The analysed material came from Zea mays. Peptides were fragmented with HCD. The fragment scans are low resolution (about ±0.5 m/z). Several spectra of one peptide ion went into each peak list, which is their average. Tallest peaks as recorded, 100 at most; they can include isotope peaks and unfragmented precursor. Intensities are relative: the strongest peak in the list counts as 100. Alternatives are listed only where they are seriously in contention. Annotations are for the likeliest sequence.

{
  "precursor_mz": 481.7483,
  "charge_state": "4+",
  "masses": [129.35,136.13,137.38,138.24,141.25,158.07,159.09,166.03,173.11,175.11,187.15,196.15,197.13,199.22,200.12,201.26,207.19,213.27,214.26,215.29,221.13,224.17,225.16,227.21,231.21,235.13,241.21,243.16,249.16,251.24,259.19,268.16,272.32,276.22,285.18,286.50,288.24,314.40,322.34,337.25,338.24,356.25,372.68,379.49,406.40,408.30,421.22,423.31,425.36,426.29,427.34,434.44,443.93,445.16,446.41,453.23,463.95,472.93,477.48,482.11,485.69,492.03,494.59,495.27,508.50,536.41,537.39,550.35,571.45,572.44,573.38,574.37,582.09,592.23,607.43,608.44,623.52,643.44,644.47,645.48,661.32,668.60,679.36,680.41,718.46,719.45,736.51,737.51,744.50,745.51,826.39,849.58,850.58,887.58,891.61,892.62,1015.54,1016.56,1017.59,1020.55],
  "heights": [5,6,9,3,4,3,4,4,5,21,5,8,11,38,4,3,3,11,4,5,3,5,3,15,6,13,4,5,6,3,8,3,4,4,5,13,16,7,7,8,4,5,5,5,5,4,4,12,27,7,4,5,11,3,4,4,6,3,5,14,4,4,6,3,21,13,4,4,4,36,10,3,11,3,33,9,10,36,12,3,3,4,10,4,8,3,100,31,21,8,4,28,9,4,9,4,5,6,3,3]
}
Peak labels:
* 175.11 = y1
* 288.24 = y2
* 425.36 = y3
* 213.27 = y3^2
* 572.44 = y4
* 643.44 = y5
* 744.50 = y6
* 891.61 = y7
* 1020.55 = y8
* 408.30 = y3-NH3
* 224.17 = b2-H2O
* 337.25 = b3-H2O
* 571.45 = b5-H2O
* 443.93 = b8-H2O^2
* 508.50 = b9-H2O^2
* 582.09 = b10-H2O^2
* 426.29 = y3 isotope
* 573.38 = y4 isotope
* 644.47 = y5 isotope
* 745.51 = y6 isotope
* 892.62 = y7 isotope
Best match: QLLPHGEEEFTAFHLR - 0.99
Molecular formula: C88H130N24O25
Backbone bonds with an ion: 8 of 15
Order taken from the database: Q1-E8